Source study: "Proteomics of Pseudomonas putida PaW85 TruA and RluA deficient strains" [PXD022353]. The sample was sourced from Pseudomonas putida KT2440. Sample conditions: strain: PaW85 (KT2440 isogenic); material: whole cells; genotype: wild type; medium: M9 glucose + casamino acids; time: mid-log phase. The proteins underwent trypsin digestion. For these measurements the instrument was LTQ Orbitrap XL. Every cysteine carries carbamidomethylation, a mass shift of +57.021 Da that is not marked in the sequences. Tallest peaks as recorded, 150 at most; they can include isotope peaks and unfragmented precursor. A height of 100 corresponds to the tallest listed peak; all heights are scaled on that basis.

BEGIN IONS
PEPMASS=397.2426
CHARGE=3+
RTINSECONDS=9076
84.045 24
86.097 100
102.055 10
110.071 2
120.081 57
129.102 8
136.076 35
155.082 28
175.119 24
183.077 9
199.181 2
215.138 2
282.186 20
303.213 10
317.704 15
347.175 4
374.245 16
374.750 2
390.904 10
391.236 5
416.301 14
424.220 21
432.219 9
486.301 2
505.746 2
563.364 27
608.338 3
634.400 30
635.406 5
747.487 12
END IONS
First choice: QAEILAFIKR via the M+1 peak (very likely)
Modifications: none; Theoretical neutral mass: 1187.7026 Da; Matched intensity: 79%; Cleavages seen: 5 of 9; Neutral mass: 1188.706 Da (M+1 peak); Residues whose order the peaks leave open: Q1-I4, F7-I8
Peak labels:
175.119,y1
303.213,y2
563.364,y4
282.186,y4^2
634.400,y5
317.704,y5^2
747.487,y6
374.245,y6^2
486.301,y8-18^2
183.077,b2-17
424.220,b4-18
608.338,b6-18
390.904,precursor-18^3
84.045,imm. E-18
86.097,imm. L/I
102.055,imm. E
120.081,imm. F
374.750,y6^2 13C
391.236,precursor-18^3 13C
635.406,y5 13C